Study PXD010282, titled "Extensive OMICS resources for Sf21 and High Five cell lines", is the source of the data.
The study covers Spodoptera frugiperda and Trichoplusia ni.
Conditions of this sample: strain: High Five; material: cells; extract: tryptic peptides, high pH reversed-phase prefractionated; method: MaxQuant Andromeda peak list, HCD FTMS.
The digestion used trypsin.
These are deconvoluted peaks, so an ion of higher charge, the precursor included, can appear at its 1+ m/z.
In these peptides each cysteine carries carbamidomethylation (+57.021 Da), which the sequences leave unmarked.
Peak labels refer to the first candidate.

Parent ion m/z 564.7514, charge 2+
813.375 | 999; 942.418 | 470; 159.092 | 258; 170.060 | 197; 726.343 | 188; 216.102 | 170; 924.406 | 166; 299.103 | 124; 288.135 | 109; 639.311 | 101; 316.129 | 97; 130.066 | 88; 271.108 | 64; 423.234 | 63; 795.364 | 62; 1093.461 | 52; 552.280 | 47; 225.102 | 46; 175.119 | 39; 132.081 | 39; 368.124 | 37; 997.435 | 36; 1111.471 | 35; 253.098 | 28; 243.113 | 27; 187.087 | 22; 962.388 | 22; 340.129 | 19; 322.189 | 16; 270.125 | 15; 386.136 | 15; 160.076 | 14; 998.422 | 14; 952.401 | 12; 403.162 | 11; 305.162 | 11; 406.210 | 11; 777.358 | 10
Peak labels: y1 = 175.119, y2 = 322.189, y3 = 423.234, y4 = 552.280, y5 = 639.311, y6 = 726.343, y7 = 813.375, y8 = 942.418, b2 = 316.129, b3 = 403.162, y2-17 = 305.162, y3-17 = 406.210, y7-18 = 795.364, y8-18 = 924.406, a2 = 288.135, immonium W = 159.092
Putative peptide: WESSSETFR (confidence 99%)
Modifications: none; Formula: C49H69N13O18; Matched intensity: 71%; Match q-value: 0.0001